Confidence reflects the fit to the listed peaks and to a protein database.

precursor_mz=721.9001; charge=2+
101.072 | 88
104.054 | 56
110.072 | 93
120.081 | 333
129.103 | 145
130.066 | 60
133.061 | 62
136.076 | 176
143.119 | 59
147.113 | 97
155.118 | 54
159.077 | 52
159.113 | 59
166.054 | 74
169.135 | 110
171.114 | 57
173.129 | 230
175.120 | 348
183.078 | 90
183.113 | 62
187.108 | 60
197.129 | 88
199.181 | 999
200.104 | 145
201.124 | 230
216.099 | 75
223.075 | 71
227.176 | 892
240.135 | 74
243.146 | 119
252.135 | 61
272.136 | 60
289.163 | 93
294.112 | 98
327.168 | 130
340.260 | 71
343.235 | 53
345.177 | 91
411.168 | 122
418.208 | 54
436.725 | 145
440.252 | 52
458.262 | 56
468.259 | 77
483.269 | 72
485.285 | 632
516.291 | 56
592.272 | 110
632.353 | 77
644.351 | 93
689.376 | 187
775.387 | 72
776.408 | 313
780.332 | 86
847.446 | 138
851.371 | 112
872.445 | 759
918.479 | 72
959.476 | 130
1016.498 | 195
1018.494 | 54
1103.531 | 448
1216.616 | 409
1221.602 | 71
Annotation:
- 175.12: y(1)
- 516.29: y(4)
- 644.35: y(5)
- 775.39: y(6)
- 872.45: y(7)
- 436.73: y(7) 2+
- 959.48: y(8)
- 1016.50: y(9)
- 1103.53: y(10)
- 1216.62: y(11)
- 227.18: b(2)
- 340.26: b(3)
- 199.18: a(2)
- 173.13: internal LS-CO
- 183.11: internal LS-H2O
- 201.12: internal LS
- 345.18: internal LSGS
- 101.07: Q immonium
- 104.05: M immonium
Assignment: IILSGSPMQNNLR (prob. 0.98)
Mods: none
Elemental formula: C61H107N19O19S
Monoisotopic mass: 1441.7711 Da
Explained intensity: 52%
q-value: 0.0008
Source protein: DNA excision repair protein ERCC-6 (ERCC6, Q03468)
Location: 671-683
Organism: Homo sapiens
Measured neutral mass: 1441.786 Da
Order not shown by the fragments: N10-L12

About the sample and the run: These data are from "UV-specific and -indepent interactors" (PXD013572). Sample source (organism): Homo sapiens. The sample: strain: U2OS Flp-In/T-REx; material: cells, chromatin-enriched fraction; treatment: UV-C irradiation; dose: 20 J/m2; time: 1 h after UV; medium: DMEM with 10% fetal bovine serum. Digestion enzyme: trypsin. Instrument used: Q Exactive. Fragmentation used: HCD.